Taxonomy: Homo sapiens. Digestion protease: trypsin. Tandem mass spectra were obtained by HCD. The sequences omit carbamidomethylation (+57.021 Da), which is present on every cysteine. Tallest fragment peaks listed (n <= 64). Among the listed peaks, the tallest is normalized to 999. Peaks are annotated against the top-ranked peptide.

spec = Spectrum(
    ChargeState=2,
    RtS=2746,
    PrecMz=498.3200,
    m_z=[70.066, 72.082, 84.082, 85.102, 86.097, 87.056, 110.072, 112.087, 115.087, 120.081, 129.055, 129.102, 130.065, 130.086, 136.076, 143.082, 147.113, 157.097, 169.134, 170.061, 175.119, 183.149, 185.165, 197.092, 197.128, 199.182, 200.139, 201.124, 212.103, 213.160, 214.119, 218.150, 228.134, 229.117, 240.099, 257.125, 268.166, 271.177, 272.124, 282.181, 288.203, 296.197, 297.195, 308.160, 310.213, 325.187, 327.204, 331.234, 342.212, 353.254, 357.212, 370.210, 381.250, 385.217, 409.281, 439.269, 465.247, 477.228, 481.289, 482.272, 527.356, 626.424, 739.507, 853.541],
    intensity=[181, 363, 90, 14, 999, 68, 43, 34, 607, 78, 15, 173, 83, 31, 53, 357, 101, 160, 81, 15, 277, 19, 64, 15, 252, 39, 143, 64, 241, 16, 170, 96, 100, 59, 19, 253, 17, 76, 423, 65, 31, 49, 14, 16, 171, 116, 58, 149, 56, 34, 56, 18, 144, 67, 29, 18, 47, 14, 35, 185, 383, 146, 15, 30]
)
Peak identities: 147.11: y1 +K, 218.15: y2 +A, 331.23: y3 +I, 527.36: y5 +PV, 626.42: y6 +V, 739.51: y7 +I, 143.08: b1 +[Carbamyl]-V, 257.13: b2 +N, 370.21: b3 +I, 129.10: y1-H2O, 130.09: y1-NH3, 200.14: y2-H2O, 201.12: y2-NH3, 240.10: b2-NH3, 115.09: a1, 342.21: a3, 169.13: int VP-CO, 185.17: int IV-CO, 197.13: int VP, 213.16: int IV, 228.13: int NI, 296.20: int VPV, 310.21: int IVP, 327.20: int NIV, 381.25: int PVIA, 409.28: int IVPV, 70.07: imm. P, 72.08: imm. V, 84.08: imm. K-NH3, 86.10: imm. L/I, 87.06: imm. N
Candidate: [Carbamyl]-VNIVPVIAK
Reliability: highly likely
Modified residues: carbamylation on the N-terminus
Molecular formula: C46H82N12O12
Monoisotopic mass: 994.6175 Da
Share of listed intensity explained: 67%
Backbone bonds with an ion: 7 of 8
Observed mass: 994.625 Da